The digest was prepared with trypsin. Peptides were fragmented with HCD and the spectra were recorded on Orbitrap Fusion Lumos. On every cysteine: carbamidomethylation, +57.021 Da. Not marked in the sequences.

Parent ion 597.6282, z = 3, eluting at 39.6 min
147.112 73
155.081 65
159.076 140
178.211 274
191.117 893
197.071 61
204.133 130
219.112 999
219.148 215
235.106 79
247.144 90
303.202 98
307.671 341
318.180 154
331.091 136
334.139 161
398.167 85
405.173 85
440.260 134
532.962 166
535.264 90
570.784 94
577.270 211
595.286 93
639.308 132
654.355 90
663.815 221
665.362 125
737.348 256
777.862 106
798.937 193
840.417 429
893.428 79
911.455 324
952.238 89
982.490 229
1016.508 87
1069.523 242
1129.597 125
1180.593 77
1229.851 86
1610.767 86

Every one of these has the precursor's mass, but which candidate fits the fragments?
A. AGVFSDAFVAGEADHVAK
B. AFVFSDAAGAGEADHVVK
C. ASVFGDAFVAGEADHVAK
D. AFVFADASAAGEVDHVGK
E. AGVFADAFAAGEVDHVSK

D, which is AFVFADASAAGEVDHVGK. Compare the matched b and y ions: 2 for A, 6 for B, 3 for C, 15 for D and 1 for E.

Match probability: 0.99
Marked peaks: y1 147.112, y2 204.133, y3 303.202, y4 440.260, y6 654.355, y8 840.417, y9 911.455, y10 982.490, y11 1069.523, y11++ 535.264, y12++ 570.784, y14++ 663.815, y15++ 737.348, b2 219.112, b3 318.180, a2 191.117, internal AS 159.076, internal FV-CO 219.148, internal FV 247.144, internal FAD 334.139, internal FADA 405.173